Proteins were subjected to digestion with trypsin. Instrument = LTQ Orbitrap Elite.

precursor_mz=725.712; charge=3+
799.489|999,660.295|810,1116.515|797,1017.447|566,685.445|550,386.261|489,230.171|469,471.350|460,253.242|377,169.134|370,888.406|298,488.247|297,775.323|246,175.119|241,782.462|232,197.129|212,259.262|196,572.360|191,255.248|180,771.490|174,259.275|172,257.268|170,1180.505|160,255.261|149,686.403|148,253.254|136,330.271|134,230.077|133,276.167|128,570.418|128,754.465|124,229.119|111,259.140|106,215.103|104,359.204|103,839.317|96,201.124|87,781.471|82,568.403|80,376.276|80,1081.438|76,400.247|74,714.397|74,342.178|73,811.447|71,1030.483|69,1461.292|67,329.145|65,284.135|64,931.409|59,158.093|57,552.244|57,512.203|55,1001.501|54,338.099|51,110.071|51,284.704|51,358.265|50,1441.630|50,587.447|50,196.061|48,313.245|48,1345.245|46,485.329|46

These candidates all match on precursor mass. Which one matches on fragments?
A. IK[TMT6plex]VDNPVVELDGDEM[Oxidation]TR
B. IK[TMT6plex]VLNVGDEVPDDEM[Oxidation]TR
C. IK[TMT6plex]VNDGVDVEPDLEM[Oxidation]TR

A fits best.

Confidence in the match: very high
Peaks accounted for:
175.119  y1
276.167  y2
552.244  y4
839.317  y7
1081.438  y9
1180.505  y10
471.350  b2
570.418  b3
685.445  b4
799.489  b5
400.247  b5^2
158.093  y1-NH3
259.140  y2-NH3
359.204  y3-CH4SO
488.247  y4-CH4SO
660.295  y6-CH4SO
775.323  y7-CH4SO
888.406  y8-CH4SO
1017.447  y9-CH4SO
1116.515  y10-CH4SO
781.471  b5-H2O
782.462  b5-NH3
771.490  a5
329.145  int(VDN)
572.360  int(K[TMT6plex]VD)
686.403  int(K[TMT6plex]VDN)
230.171  intact tag